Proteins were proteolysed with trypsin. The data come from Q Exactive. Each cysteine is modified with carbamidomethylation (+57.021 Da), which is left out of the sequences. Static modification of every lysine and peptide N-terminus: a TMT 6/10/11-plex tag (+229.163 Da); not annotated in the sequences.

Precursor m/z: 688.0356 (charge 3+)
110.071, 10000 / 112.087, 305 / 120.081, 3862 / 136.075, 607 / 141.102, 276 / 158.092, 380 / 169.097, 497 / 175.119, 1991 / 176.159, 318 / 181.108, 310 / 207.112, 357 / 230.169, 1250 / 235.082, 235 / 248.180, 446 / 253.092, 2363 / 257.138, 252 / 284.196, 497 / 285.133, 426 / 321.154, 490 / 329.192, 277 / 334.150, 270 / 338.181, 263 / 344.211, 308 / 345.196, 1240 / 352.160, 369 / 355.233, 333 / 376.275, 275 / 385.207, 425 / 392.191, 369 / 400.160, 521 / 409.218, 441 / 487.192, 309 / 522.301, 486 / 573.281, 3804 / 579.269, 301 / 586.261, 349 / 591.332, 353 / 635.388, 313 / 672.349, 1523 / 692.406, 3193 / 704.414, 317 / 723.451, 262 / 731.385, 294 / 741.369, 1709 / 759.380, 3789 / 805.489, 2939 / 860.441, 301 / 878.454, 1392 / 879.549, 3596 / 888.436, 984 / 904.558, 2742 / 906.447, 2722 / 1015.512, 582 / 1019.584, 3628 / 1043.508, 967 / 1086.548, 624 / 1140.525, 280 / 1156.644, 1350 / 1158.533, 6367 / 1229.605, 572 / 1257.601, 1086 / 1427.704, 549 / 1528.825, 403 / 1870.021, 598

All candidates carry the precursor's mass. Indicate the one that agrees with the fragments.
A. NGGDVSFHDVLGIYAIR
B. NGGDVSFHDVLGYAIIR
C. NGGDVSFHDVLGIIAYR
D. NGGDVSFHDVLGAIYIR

Answer: C (NGGDVSFHDVLGIIAYR). Tally of matched b and y ions: 17 for A, 16 for B, 19 for C and 16 for D.

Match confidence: 0.99
Identified fragments: 110.071 imm(H) | 1158.533 b9 | 120.081 imm(F) | 573.281 b4 | 759.380 b6 | 1019.584 y9 | 692.406 y6 | 805.489 y7 | 904.558 y8 | 906.447 b7 | 253.092 internal HD | 175.119 y1 | 741.369 b6-18 | 672.349 b5 | 878.454 a7 | 1156.644 y10 | 230.169 cleaved tag | 1257.601 b10 | 888.436 b7-18 | 1043.508 b8 | 136.075 imm(Y) | 1015.512 a8 | 1229.605 a10 | 1427.704 b12 | 400.160 internal FHD | 284.196 internal LGI | 321.154 y2-17 | 522.301 y4 | 409.218 y3 | 285.133 internal FH | 385.207 internal DVLG | 158.092 y1-17 | 352.160 internal HDV | 392.191 y3-17 | 355.233 internal GIIA | 635.388 y5 | 487.192 internal SFHD | 344.211 b1 | 112.087 imm(R-17) | 731.385 a6 | 1140.525 b9-18 | 338.181 y2 | 257.138 internal FH-28